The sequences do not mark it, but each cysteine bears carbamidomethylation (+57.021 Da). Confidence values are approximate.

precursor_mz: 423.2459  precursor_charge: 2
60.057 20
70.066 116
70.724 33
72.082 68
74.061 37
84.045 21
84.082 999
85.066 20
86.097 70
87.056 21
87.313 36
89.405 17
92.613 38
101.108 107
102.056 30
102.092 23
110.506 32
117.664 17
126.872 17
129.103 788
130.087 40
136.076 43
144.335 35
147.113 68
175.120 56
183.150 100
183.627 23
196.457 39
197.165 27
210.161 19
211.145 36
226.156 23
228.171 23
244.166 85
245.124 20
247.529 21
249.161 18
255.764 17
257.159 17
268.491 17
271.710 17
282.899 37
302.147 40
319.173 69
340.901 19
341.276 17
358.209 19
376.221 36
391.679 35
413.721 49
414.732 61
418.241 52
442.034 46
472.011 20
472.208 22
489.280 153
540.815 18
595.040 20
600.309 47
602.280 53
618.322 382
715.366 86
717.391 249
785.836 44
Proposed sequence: KVEAVGSR
Certainty: firm
Not ruled out: none close
PTMs: none; Molecular formula: C35H64N12O12; Calculated monoisotopic mass: 844.4767 Da; Precursor error: +0.7 ppm; Bonds covered: 6 of 7; Neutral mass: 844.477 Da; Order not fixed by the main ion series: G6-S7
Interpreted peaks: immonium V = 72.082, immonium E-H2O = 84.045, immonium K-NH3 = 84.082, a(1) = 101.108, immonium E = 102.056, y(1) = 175.120, b(2)-H2O = 210.161, b(2)-NH3 = 211.145, b(2) = 228.171, y(2)-NH3 = 245.124, y(3)-NH3 = 302.147, y(3) = 319.173, precursor-NH3++ = 414.732, y(4) = 418.241, y(5) = 489.280, y(6)-H2O = 600.309, y(6) = 618.322, y(7) = 717.391

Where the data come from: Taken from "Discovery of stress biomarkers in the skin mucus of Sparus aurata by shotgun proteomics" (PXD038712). Species: Sparus aurata. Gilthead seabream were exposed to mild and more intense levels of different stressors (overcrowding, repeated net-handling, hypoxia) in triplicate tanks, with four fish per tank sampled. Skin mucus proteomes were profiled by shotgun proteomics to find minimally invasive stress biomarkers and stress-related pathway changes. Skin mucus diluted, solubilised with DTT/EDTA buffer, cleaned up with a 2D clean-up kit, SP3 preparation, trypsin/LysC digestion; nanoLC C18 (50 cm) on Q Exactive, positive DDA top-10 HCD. Sample conditions: material: skin mucus; treatment: hypoxia. The protein sample was treated with trypsin for digestion. MS used: Q Exactive.